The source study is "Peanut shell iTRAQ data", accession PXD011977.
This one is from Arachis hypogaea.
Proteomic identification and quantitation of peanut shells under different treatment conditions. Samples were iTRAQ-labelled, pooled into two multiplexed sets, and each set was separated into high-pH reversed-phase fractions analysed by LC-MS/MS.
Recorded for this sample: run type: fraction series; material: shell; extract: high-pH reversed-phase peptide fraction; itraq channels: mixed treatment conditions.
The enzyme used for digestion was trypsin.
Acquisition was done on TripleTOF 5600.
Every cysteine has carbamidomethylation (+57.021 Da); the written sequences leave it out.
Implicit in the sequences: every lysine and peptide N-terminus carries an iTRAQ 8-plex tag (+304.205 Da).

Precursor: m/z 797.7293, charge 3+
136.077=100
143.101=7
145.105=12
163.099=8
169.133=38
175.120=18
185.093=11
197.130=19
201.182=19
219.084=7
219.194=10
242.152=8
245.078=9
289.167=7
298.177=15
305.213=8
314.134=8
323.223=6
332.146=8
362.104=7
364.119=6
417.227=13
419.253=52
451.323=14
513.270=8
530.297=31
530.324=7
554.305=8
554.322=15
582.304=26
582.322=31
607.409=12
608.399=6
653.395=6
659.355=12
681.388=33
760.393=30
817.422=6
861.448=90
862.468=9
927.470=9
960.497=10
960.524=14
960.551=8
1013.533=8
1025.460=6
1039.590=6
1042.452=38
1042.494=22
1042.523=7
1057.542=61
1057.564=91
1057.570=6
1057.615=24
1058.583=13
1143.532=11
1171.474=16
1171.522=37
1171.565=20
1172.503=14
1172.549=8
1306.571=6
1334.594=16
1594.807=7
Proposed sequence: NYVDMDEYPVTTELQNR [secure]
Mods: only the fixed ones
Molecular formula: C96[13C]7H159N26[15N]O36S
Theoretical neutral mass: 2390.1367 Da
Bonds covered: 15 of 16
Neutral mass: 2390.166 Da
Ion assignments: [(175.120, "y1 +R"), (289.167, "y2 +N"), (417.227, "y3 +Q"), (530.297, "y4 +L"), (659.355, "y5 +E"), (760.393, "y6 +T"), (861.448, "y7 +T"), (960.524, "y8 +V"), (1057.564, "y9 +P"), (419.253, "b1 +N"), (582.322, "b2 +Y"), (681.388, "b3 +V"), (927.470, "b5 +DM"), (1042.494, "b6 +D"), (1171.522, "b7 +E"), (1334.594, "b8 +Y"), (513.270, "y4-NH3"), (1025.460, "b6-NH3"), (554.322, "a2"), (653.395, "a3"), (1143.532, "a7"), (169.133, "int. PV-CO"), (197.130, "int. PV"), (242.152, "int. LQ"), (245.078, "int. DE"), (298.177, "int. PVT"), (314.134, "int. TTE-H2O"), (332.146, "int. TTE"), (362.104, "int. DMD"), (136.077, "Y immonium"), (305.213, "whole tag")]